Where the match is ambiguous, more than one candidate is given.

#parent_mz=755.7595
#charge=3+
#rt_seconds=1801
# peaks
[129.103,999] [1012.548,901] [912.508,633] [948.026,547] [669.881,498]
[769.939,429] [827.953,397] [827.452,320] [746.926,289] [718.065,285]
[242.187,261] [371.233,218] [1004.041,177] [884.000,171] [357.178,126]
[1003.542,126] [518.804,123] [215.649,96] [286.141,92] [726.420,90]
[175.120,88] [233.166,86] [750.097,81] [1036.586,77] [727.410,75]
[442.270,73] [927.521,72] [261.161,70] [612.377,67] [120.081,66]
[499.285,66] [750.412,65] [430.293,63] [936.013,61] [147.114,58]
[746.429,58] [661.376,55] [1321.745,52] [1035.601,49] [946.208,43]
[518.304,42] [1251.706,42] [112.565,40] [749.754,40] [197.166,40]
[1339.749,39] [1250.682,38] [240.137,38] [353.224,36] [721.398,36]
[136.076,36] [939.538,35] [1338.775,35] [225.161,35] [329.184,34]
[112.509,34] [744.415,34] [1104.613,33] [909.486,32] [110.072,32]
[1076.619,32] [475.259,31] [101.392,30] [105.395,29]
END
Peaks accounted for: 175.120 (y1 +R); 430.293 (y3 +RV); 215.649 (y3²⁺); 1338.775 (y13); 669.881 (y13²⁺); 726.420 (y14²⁺ +L); 769.939 (y15²⁺ +S); 827.452 (y16²⁺ +D); 884.000 (y17²⁺ +L); 912.508 (y18²⁺ +G); 948.026 (y19²⁺ +A); 1012.548 (y20²⁺ +E); 718.065 (y21³⁺ +K); 242.187 (b2 +LK); 371.233 (b3 +E); 442.270 (b4 +A); 499.285 (b5 +G); 612.377 (b6 +L); 727.410 (b7 +D); 927.521 (b9 +SL); 1321.745 (y13-NH3); 661.376 (y13-NH3²⁺); 1003.542 (y20-H2O²⁺); 1004.041 (y20-NH3²⁺); 225.161 (b2-NH3); 353.224 (b3-H2O); 909.486 (b19-H2O²⁺); 749.754 (precursor-H2O³⁺); 750.097 (precursor-NH3³⁺); 286.141 (int GLD); 329.184 (int KEA); 357.178 (int AGLD); 827.953 (y16²⁺ iso1)
Interpretation: LKEAGLDSLPGGGAEILVDRVR
Confidence in the match: strong, 90%
Precursor error: +3.5 ppm; Matched intensity: 70%; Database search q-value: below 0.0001; Source protein: Cyclic dehypoxanthine futalosine synthase (mqnC, A0A1M6J5X2); Precursor neutral mass: 2264.257 Da; Order taken from the database: P10-D19, R20-V21

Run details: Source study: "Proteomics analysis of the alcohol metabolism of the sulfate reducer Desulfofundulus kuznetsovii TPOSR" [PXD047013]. Sample origin: Desulfofundulus sp. TPOSR. Experimental condition: strain: TPOSR (DSM 110707); genome: GCF_011393055.1; material: cells; treatment: lactate (20 mM) as electron donor; time: mid-exponential phase. enzyme=trypsin. Spectra were recorded on Orbitrap Exploris 480 using HCD fragmentation.